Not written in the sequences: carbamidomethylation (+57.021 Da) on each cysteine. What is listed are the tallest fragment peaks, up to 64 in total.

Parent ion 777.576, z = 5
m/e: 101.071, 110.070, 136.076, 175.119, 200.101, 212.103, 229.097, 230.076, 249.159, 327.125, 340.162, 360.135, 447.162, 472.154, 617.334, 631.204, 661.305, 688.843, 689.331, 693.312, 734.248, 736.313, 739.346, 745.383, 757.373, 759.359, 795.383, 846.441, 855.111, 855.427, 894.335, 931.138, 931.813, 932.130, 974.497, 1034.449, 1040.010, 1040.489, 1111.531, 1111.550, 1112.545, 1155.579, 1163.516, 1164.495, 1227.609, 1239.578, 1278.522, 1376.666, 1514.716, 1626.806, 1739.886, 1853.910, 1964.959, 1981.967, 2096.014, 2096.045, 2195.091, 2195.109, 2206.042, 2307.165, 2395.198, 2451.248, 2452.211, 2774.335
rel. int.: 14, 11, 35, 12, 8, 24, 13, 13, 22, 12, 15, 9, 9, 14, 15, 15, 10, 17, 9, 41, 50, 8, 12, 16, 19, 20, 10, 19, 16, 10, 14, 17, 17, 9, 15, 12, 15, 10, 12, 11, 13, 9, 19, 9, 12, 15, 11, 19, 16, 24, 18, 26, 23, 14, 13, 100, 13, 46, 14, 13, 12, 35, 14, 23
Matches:
#1 NDPMMSFAAQPNQGSLVNQNLLHHQHQTQGALGGSR, 99%
PTMs: none
Formula: C162H255N55O53S2
Calculated monoisotopic mass: 3882.8391 Da
Bonds covered: 20 of 35
Measured neutral mass: 3882.844 Da
Order not fixed by the main ion series: N1-D2, M4-A8, A9-Q10, P11-Q13, S15-L16, H24-Q25, G30-S35
Fragment assignments:
2096.045  y19
2195.109  y20
1853.910  y17
1626.806  y15
212.103  int PN
1964.959  y18-NH3
2774.335  y26-NH3
757.373  y14++
846.441  y9
1376.666  y13
1739.886  y16
931.138  y26+++
688.843  y13++
745.383  y8
340.162  int QPN
617.334  y7
974.497  y10
1040.010  y19-NH3++
1981.967  y18
2452.211  y23
101.071  Imm-Q
894.335  b8
229.097  int PM
230.076  b2
1112.545  y11 isotope
175.119  y1
2395.198  y22
327.125  b3
110.070  Imm-H
1111.550  y11
200.101  int AQ

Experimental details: Protease used: trypsin. The mass spectrometer was Orbitrap Fusion Lumos.